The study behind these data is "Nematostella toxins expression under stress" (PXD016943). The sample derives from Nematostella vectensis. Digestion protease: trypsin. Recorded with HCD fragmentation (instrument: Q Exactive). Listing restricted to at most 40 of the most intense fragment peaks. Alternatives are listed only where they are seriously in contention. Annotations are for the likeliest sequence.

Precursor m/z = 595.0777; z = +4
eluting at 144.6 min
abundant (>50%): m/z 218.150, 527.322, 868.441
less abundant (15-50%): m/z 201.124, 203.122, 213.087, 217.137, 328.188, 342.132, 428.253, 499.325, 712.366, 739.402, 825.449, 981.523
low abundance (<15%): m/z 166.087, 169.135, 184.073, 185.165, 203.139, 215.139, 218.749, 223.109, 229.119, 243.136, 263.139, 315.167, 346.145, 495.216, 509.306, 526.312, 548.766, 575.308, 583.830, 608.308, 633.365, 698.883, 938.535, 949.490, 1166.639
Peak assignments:
y2 +AK	218.150
y5 +ELD	575.308
y6 +H	712.366
y7 +L	825.449
y8 +I	938.535
y9 2+ +L	526.312
y10 +D	1166.639
y10 2+	583.830
y11 2+ +V	633.365
y12 2+ +M	698.883
b3 +KGE	315.167
b4 +L	428.253
b5 +V	527.322
b7 +PD	739.402
b8 +E	868.441
b9 +L	981.523
y2-NH3	201.124
b5-H2O	509.306
a5	499.325
PD internal	213.087
EL-CO internal	215.139
DL internal	229.119
EL internal	243.136
VDL internal	328.188
PDE internal	342.132
MVD internal	346.145
Plausible peptides:
1. KGELVPDELMVDLILHELDAK, 0.99
Mods: none
Theoretical neutral mass: 2376.2610 Da
Matched intensity: 81%
Backbone bonds with an ion: 14 of 20
From protein: GTP:AMP phosphotransferase, mitochondrial (NEMVEDRAFT_v1g184404, A7S170)
Position in protein: 50-70
Specificity: one end was not made by the enzyme
Residues whose order the peaks leave open: K1-E3, P6-D7, E17-D19, A20-K21